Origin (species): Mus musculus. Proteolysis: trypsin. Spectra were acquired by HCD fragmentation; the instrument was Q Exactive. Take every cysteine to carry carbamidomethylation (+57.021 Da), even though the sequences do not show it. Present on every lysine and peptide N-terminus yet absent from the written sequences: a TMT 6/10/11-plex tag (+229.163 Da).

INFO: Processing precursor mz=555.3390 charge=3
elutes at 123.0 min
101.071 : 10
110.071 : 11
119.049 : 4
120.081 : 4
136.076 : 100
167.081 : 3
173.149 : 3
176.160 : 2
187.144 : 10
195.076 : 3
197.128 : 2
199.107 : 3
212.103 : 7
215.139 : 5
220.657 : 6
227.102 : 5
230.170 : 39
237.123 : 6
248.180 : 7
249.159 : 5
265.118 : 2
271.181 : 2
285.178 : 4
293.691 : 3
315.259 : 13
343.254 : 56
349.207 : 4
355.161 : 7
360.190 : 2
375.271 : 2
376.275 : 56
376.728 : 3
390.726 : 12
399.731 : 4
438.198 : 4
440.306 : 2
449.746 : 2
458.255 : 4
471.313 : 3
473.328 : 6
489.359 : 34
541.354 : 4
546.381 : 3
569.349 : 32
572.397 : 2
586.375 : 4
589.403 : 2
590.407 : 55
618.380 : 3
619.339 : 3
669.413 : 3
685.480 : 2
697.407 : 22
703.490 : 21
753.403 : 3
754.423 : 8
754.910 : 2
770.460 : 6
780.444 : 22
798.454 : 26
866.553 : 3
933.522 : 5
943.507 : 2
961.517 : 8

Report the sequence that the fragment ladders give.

From precursor m/z 555.3390 and charge 3+, the neutral mass comes to 1662.995 Da.

Reading the y ions from the C-terminus, with water plus a proton (19.018) as the start:
y1 376.275: +357.257 = K(+229.16)
y2 489.359: +113.084 = L/I
y3 590.407: +101.048 = T
y4 703.490: +113.083 = L/I
y5 866.553: +163.063 = Y
Delta mass, final y ion to intact peptide (MH+): 797.45 = a gap (residues unknown)

With a proton (1.007) as the starting point, the b ladder from the N-terminus reads:
b1 343.254: +342.247 = L/I with the terminal +229.16
b2 440.306: +97.052 = P
b3 569.349: +129.043 = E
b4 697.407: +128.058 = Q
b5 798.454: +101.047 = T
b6 961.517: +163.063 = Y

The match is IPEQTYITLK (calculated mass 1662.996 Da). The masses do not tell L from I, so that choice is not read from the ladders.

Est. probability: 99%
Peak identities:
ion	m/z
imm Q	101.071
imm Y	136.076
int. IT-CO	187.144
int. IT-H2O	197.128
int. PE-CO	199.107
int. IT	215.139
int. PE	227.102
tag ion	230.170
int. TY-CO	237.123
int. TY	265.118
a1	315.259
b1	343.254
int. PEQ	355.161
y1	376.275
b2	440.306
y2	489.359
a3	541.354
b3	569.349
y3-H2O	572.397
y3	590.407
a4	669.413
y4-H2O	685.480
b4	697.407
y4	703.490
a5	770.460
b5-H2O	780.444
b5	798.454
y5	866.553
a6	933.522
b6-H2O	943.507
b6	961.517